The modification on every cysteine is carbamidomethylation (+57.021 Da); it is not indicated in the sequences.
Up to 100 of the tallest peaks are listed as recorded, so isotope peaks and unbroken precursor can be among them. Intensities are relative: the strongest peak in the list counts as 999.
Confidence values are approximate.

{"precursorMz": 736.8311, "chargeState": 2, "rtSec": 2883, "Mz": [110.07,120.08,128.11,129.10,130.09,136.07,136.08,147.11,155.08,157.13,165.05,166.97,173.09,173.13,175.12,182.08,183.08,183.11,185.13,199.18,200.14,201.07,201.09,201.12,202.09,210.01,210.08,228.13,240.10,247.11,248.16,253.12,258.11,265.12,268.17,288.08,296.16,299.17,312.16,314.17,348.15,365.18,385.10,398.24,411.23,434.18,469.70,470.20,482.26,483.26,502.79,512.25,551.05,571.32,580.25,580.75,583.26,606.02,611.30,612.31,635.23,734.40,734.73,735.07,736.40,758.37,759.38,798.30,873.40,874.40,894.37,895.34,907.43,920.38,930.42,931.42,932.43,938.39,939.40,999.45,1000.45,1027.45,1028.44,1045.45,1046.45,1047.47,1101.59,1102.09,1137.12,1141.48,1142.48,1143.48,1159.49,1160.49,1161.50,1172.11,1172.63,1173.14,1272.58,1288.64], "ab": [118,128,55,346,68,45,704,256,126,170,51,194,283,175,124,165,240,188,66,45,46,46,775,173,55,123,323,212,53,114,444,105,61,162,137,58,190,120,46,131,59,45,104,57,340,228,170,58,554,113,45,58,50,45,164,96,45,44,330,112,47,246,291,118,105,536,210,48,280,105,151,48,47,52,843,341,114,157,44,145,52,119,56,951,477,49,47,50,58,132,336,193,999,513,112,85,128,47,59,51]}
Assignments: y1 +K at 147.11 | y2 +T at 248.16 | y3 +Y at 411.23 | y4 +A at 482.26 | y5 +E at 611.30 | y6 +F at 758.37 | y7 +D at 873.40 | y8 +G at 930.42 | y9 +N[+0.9840] at 1045.45 | y10 +N at 1159.49 | y10^2+ at 580.25 | y11 +I at 1272.58 | b2 +EA at 201.09 | b3 +I at 314.17 | y1-18 at 129.10 | y1-17 at 130.09 | y10-18 at 1141.48 | b2-18 at 183.08 | b3-18 at 296.16 | a2 at 173.09 | int(AI-28) at 157.13 | int(AI) at 185.13 | int(IN-28) at 200.14 | int(IN) at 228.13 | int(YT-18) at 247.11 | int(YT) at 265.12 | int(N[+0.9840]GD) at 288.08 | int(AIN) at 299.17 | int(FEA) at 348.15 | imm F at 120.08 | imm Y at 136.08 | b2 iso1 at 202.09 | y4 iso1 at 483.26 | y10^2+ iso1 at 580.75 | y5 iso1 at 612.31 | y6 iso1 at 759.38 | y7 iso1 at 874.40 | y8 iso1 at 931.42 | y8 iso2 at 932.43 | y9 iso1 at 1046.45 | y10 iso1 at 1160.49 | y10 iso2 at 1161.50
Plausible peptides:
* EAINN[+0.9840]GDFEAYTK (99%)
Modifications: deamidation on N5
Formula: C64H93N15O25
Error: +0.6 ppm
Matched intensity: 66%
Bonds covered: 11 of 12
Measured neutral mass: 1471.648 Da
Residues whose order the peaks leave open: E1-A2

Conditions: The sample is from Homo sapiens. Fragmentation: HCD.